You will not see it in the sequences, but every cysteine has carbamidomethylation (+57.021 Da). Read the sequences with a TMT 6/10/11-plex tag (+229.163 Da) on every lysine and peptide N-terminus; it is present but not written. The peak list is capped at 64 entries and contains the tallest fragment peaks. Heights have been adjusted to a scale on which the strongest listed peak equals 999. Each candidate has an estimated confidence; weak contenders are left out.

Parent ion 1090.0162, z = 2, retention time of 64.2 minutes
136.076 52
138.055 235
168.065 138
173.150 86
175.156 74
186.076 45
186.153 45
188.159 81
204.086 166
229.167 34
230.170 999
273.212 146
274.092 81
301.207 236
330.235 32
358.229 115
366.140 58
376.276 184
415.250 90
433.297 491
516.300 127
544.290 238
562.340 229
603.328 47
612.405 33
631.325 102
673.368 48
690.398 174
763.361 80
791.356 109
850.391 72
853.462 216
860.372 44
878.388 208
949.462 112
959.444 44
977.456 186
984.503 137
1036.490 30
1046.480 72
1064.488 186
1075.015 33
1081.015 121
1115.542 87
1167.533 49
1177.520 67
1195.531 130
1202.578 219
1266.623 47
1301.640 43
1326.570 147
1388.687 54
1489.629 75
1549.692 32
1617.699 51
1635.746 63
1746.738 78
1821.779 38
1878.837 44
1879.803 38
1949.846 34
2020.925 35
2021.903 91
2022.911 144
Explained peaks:
y1 376.276
y2 433.297
y3 562.340
y4 690.398
y5 853.462
y6 984.503
y7 1115.542
y8 1202.578
y9 1301.640
y10 1388.687
y12 1635.746
y15 1878.837
b1 301.207
b2 358.229
b3 415.250
b4 544.290
b5 631.325
b6 791.356
b7 878.388
b8 977.456
b9 1064.488
b10 1195.531
b11 1326.570
b12 1489.629
b13 1617.699
b14 1746.738
y4-NH3 673.368
b7-H2O 860.372
b8-H2O 959.444
b9-H2O 1046.480
b10-H2O 1177.520
a1 273.212
a2 330.235
a4 516.300
a5 603.328
a6 763.361
a7 850.391
a8 949.462
a9 1036.490
a10 1167.533
parent-H2O++ 1081.015
immonium Y 136.076
whole tag 230.170
Best candidate: AGGESCSVSMMYQEGK
Chance of being right: 99%
Molecular formula: C84[13C]8H149N21[15N]2O31S3
Precursor mass error: +0.8 ppm
Matched intensity: 79%
Cleavages seen: 15 of 15
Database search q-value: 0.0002
Residues whose order the peaks leave open: none

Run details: Sample organism: Canis lupus. Sample conditions: material: serum. Digest: trypsin. Instrument of acquisition: Q Exactive.